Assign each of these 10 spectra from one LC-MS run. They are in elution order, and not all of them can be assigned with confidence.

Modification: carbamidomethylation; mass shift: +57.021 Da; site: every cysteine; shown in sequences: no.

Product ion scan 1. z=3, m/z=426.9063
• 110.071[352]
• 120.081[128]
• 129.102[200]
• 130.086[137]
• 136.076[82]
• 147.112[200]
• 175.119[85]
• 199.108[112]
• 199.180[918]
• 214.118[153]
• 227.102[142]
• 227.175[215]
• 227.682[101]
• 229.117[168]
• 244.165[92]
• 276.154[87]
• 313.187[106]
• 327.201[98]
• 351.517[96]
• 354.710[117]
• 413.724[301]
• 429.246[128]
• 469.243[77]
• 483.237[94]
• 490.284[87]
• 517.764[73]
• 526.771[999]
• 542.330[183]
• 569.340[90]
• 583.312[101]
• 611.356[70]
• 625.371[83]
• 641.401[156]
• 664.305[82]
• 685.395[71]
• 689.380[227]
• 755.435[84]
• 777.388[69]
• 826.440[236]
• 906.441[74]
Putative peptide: LLPEHAQTLEK - 0.99
Protein: 40-kDa huntingtin-associated protein (F8A1, P23610) | Observed mass: 1277.697 Da | Residues whose order the peaks leave open: P3-E4, A6-Q7, T8-L9
Assignments: imm H (110.07) | y1-H2O (129.10) | y1-NH3 (130.09) | y1 (147.11) | int(PE-CO) (199.11) | a2 (199.18) | int(PE) (227.10) | b2 (227.18) | y2 (276.15) | y9^3+ (351.52) | y7^2+ (413.72) | y8-H2O^2+ (469.24) | y4 (490.28) | y9-H2O^2+ (517.76) | y9^2+ (526.77) | y10^2+ (583.31) | int(PEHAQT) (664.31) | y6 (689.38) | y7 (826.44)

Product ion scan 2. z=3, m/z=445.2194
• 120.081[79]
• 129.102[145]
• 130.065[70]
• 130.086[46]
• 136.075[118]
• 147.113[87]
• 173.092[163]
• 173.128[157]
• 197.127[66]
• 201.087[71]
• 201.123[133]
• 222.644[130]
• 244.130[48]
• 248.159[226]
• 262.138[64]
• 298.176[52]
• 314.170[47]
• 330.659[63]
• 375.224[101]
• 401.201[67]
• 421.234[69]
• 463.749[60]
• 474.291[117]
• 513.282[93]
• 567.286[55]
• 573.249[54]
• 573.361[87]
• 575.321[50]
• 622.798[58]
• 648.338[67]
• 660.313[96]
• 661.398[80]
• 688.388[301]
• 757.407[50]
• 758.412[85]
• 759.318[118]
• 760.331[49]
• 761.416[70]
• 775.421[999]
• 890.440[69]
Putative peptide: AEDKEWMPVTK - 0.99
Protein: Small ribosomal subunit protein uS5 (RPS2, P15880) | Observed mass: 1332.636 Da | Residues whose order the peaks leave open: A1-E2, D3-K4, P8-V9
Assignments: y1-H2O (129.10) | y1-NH3 (130.09) | y1 (147.11) | a2 (173.09) | b2 (201.09) | y4^2+ (222.64) | y2 (248.16) | int(PVT) (298.18) | y9^2+ (567.29) | b5 (573.25) | y5 (575.32) | y10-H2O^2+ (622.80) | b6 (759.32) | y7 (890.44)

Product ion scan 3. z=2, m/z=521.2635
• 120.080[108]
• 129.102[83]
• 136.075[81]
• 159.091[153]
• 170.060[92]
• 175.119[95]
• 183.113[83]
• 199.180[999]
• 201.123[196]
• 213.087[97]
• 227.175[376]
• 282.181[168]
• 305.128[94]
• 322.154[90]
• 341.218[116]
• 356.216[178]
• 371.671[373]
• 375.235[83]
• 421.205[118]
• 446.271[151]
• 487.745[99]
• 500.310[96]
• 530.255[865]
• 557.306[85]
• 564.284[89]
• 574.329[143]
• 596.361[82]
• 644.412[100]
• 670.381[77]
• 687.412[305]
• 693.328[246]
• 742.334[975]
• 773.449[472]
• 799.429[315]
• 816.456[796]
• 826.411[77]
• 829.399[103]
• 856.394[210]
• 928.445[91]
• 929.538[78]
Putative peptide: LSVPDPEER - 0.99
Protein: FYVE, RhoGEF and PH domain-containing protein 3 (FGD3, Q5JSP0) | Observed mass: 1040.512 Da | Residues whose order the peaks leave open: L1-S2, P4-D5, P6-E8
Assignments: y1 (175.12) | b2-H2O (183.11) | b2 (201.12) | b3-H2O (282.18) | y6^2+ (371.67) | y7^2+ (421.21) | y4 (530.26) | y6 (742.33)

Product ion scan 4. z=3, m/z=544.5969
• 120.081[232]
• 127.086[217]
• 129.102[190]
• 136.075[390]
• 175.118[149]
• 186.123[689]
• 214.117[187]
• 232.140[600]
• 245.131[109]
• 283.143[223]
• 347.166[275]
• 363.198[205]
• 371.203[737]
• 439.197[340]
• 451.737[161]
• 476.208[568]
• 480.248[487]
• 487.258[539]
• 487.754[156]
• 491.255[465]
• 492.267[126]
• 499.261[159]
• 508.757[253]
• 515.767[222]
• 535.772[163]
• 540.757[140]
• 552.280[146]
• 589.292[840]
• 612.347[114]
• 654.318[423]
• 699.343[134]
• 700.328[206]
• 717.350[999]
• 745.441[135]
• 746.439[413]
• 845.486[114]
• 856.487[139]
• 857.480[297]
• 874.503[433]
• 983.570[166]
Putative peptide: FYQLPSNQYQSTR - 0.99
Protein: Neutrophil collagenase (MMP8, P22894) | Observed mass: 1630.769 Da | Residues whose order the peaks leave open: F1-Q3, P5-Q8, S11-T12
Assignments: imm F (120.08) | imm Y (136.08) | y1 (175.12) | a2 (283.14) | y3 (363.20) | b3 (439.20) | y4 (491.26) | y9^2+ (540.76) | b4 (552.28) | y5 (654.32)

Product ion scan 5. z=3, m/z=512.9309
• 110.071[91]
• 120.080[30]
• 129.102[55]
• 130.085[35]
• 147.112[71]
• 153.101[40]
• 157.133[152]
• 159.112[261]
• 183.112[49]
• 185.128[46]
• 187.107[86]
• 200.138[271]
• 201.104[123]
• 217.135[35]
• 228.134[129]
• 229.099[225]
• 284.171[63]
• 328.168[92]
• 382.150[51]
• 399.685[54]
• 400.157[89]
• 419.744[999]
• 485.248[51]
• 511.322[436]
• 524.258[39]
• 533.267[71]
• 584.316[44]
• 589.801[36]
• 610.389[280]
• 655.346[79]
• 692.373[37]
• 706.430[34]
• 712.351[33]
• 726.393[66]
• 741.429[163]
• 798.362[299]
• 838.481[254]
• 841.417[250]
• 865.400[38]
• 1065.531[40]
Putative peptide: LNMLSIDHLTDHK - 0.99
Protein: Indoleamine 2,3-dioxygenase 1 (IDO1, P14902) | Observed mass: 1535.771 Da | Residues whose order the peaks leave open: M3-L4, S5-D11
Assignments: imm H (110.07) | y1-H2O (129.10) | y1-NH3 (130.09) | y1 (147.11) | a2 (200.14) | b2 (228.13) | y2 (284.17) | y9-H2O^2+ (524.26) | y9^2+ (533.27) | b6-NH3 (655.35) | y12^2+ (712.35) | y9 (1065.53)

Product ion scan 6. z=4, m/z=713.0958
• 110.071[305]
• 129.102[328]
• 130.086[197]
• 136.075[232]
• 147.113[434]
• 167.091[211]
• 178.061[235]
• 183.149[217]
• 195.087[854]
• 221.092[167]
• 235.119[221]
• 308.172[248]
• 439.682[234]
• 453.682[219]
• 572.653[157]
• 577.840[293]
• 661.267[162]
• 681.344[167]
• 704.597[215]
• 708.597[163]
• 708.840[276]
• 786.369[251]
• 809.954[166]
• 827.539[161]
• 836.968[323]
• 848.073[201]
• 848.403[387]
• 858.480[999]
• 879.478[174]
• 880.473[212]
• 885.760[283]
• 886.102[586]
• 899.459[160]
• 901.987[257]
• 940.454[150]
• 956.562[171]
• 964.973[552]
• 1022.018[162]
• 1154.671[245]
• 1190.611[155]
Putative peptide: GHIEDCGHWTQMDKPTEVNQILIK - 0.90
Protein: Bifunctional epoxide hydrolase 2 (EPHX2, P34913) | Observed mass: 2848.354 Da | Residues whose order the peaks leave open: G1-H2, E4-H8, T10-Q11, M12-K14, P15-T16, V18-I23
Assignments: imm H (110.07) | y1-H2O (129.10) | y1-NH3 (130.09) | y1 (147.11) | a2 (167.09) | b2 (195.09) | b3 (308.17) | b8^2+ (453.68) | y10^2+ (577.84) | b11^2+ (661.27) | parent-H2O^4+ (708.60) | parent-NH3^4+ (708.84) | y7 (827.54) | y21^3+ (848.07) | y21^3+ M+1 (848.40) | y15^2+ (879.48) | y22^3+ (885.76) | y22^3+ M+1 (886.10) | y8 (956.56) | y10 (1154.67)

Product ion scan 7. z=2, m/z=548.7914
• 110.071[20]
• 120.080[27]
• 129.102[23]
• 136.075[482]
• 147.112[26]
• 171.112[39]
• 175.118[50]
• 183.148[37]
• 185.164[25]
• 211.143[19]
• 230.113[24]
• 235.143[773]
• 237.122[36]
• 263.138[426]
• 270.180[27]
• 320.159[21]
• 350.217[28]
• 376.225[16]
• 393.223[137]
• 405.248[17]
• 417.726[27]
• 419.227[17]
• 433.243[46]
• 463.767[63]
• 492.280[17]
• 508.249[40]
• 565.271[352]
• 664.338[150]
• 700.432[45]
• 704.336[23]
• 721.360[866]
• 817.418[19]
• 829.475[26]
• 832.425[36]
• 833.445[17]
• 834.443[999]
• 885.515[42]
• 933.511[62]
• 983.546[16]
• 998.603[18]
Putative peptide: YVIGVGDAFR - 0.99
Protein: Integrin alpha-M (ITGAM, P11215) | Observed mass: 1095.568 Da | Residues whose order the peaks leave open: A8-F9
Assignments: imm F (120.08) | imm Y (136.08) | int(IG) (171.11) | y1 (175.12) | a2 (235.14) | b2 (263.14) | int(VIG) (270.18) | b3 (376.23) | y3 (393.22) | a4 (405.25) | y8^2+ (417.73) | b4 (433.24) | y4 (508.25) | y5 (565.27) | y6 (664.34) | y7-NH3 (704.34) | y7 (721.36) | y8-NH3 (817.42) | y8 (834.44) | y9 (933.51)

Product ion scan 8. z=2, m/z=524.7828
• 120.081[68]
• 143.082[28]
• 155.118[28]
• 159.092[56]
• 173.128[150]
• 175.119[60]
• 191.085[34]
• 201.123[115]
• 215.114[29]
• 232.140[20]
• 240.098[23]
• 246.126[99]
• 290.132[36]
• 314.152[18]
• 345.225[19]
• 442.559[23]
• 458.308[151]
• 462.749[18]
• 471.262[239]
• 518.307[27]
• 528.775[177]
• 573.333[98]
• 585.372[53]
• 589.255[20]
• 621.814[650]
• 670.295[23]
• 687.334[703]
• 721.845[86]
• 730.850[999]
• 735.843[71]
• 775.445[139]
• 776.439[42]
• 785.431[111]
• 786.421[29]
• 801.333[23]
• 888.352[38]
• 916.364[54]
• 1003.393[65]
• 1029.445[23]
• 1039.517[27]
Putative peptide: CLGSLVFPR - 0.70 / WEQFLLGR - 0.10
More than one sequence is compatible with the scan.
Observed mass: 1047.551 Da
Assignments under the best match: imm F (120.08) | y1 (175.12) | a2 (246.13) | y4 (518.31) | y7 (775.45)

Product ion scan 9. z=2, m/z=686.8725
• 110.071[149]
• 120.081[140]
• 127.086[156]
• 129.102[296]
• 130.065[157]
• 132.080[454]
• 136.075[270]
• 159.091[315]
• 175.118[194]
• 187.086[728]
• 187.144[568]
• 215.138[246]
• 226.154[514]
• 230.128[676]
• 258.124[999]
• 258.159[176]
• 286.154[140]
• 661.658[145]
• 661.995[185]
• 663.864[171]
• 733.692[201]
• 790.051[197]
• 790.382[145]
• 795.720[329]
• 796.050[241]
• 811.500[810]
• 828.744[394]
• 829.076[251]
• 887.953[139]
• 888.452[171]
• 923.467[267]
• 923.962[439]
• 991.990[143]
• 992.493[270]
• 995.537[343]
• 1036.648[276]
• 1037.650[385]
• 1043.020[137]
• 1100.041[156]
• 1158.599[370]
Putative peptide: TLYSEATSLFIK - 0.60
Observed mass: 1371.730 Da
Assignments: imm F (120.08) | y1-H2O (129.10) | imm Y (136.08) | a2 (187.14) | b2 (215.14) | y9 (995.54) | y10 (1158.60)

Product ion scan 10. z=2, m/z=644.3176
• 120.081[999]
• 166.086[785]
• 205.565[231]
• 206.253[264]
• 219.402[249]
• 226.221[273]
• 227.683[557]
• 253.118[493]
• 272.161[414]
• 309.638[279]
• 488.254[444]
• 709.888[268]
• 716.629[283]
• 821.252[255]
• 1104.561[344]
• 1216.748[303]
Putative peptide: TGLFPGSFVESF - 0.90
Protein: E3 ubiquitin-protein ligase SH3RF3 (SH3RF3, Q8TEJ3) | Observed mass: 1286.621 Da | Residues whose order the peaks leave open: T1-L3, F4-E10
Assignments: imm F (120.08) | y1 (166.09) | y2 (253.12) | b3 (272.16) | int(PGSFV) (488.25)

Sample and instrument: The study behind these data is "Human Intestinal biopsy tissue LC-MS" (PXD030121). The analysed material came from Homo sapiens. Biopsy ground in liquid nitrogen, TCA/acetone precipitation, urea solubilisation, reduction/alkylation, trypsin digestion; EASY-nLC 1200 nanoflow LC, Orbitrap Exploris 480, label-free. Protease for the digest: trypsin. Instrument used: Orbitrap Exploris 480. Fragmentation used: HCD.